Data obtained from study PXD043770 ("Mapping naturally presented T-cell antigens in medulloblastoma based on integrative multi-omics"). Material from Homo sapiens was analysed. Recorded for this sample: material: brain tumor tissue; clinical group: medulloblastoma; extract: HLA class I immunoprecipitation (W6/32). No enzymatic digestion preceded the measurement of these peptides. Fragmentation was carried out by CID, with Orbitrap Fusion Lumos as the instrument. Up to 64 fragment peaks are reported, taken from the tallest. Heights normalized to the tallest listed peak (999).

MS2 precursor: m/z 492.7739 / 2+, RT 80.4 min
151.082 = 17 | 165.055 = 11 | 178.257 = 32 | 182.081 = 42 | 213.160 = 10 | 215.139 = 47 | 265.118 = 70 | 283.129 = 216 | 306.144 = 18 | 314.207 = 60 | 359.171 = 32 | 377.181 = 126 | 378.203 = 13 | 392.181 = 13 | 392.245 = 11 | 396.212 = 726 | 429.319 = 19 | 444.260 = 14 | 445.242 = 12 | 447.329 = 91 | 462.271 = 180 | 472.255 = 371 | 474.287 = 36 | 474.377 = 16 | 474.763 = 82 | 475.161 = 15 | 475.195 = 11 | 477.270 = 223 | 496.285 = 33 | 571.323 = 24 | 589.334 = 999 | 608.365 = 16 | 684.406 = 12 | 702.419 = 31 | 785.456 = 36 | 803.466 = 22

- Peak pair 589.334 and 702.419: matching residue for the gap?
  The observed gap, 113.085, agrees with the residue mass of leucine or isoleucine (L/I), 113.084.

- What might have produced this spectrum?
  GFTAIVLTY
Est. probability: 99%

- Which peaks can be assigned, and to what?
  589.334: b6, 396.212: y3, 472.255: b5-18, 477.270: y4-18, 283.129: y2, 377.181: b4, 265.118: y2-18, 314.207: internal-VLT, 215.139: internal-LT, 182.081: y1, 785.456: b8-18, 359.171: b4-18, 702.419: b7, 571.323: b6-18, 803.466: b8, 306.144: b3, 608.365: y5, 378.203: y3-18, 684.406: b7-18, 213.160: internal-IV

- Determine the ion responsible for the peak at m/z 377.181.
  That's b4 at m/z 377.181, in other words the first 4 residues (GFTA), charge 1+.